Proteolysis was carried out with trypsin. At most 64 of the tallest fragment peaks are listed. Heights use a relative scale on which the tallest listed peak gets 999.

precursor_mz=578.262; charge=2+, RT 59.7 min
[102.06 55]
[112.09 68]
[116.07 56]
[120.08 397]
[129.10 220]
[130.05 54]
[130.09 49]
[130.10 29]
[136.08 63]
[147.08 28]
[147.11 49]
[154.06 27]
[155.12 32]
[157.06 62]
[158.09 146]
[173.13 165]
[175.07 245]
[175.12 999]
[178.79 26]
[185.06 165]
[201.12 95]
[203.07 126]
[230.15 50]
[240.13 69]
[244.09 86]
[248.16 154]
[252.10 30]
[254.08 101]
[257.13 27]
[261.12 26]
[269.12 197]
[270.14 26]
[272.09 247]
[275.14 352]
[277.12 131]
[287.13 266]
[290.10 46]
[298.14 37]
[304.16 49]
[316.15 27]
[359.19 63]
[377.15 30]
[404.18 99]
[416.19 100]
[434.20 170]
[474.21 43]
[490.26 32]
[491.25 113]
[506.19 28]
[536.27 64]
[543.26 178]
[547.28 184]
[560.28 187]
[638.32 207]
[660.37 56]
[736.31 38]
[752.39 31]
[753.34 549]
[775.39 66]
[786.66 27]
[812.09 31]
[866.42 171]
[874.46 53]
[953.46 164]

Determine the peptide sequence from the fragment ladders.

The 2+ precursor at m/z 578.262 corresponds to a neutral mass of 1154.509 Da.

y ladder, starting at 19.018 for water plus a proton, read from the C-terminus:
y1 147.11: +128.09 = K
y2 248.16: +101.05 = T
y4 491.25: +243.09 = perhaps D + Q, or E + N, or G + W (order unknown)
y5 638.32: +147.07 = F
y6 753.34: +115.02 = D
y7 866.42: +113.08 = L/I
y8 953.46: +87.04 = S
Mass difference, last y ion to MH+: 202.06 = perhaps D + S (order unknown)

b ions read from the N-terminal end; the starting point is a proton (1.007):
b2 203.07: +202.06 = perhaps A + M, or D + S (order unknown)
b3 290.10: +87.03 = S

Result: [gap 202.06]SLDF[gap 243.09]TK, incomplete where a mass is shown. Mass does not tell L from I, so L stands for either.

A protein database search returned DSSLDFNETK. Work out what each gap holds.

- DS: calculated 202.059, observed 202.06
- NE: calculated 243.086, observed 243.09
Total: 1154.509 Da calculated, 1154.509 Da from the precursor.

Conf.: 99%
Explained peaks: E immonium = 102.06 | F immonium = 120.08 | y_1-H2O = 129.10 | y_1-NH3 = 130.09 | y_1 = 147.11 | a_2 = 175.07 | b_2-H2O = 185.06 | b_2 = 203.07 | y_2-H2O = 230.15 | y_2 = 248.16 | b_3-H2O = 272.09 | b_3 = 290.10 | int SLD-H2O = 298.14 | int SLD = 316.15 | y_3-H2O = 359.19 | int DFN = 377.15 | y_4-NH3 = 474.21 | y_4 = 491.25 | int DFNE = 506.19 | y_5 = 638.32 | y_6-NH3 = 736.31 | y_6 = 753.34 | y_7 = 866.42 | y_8 = 953.46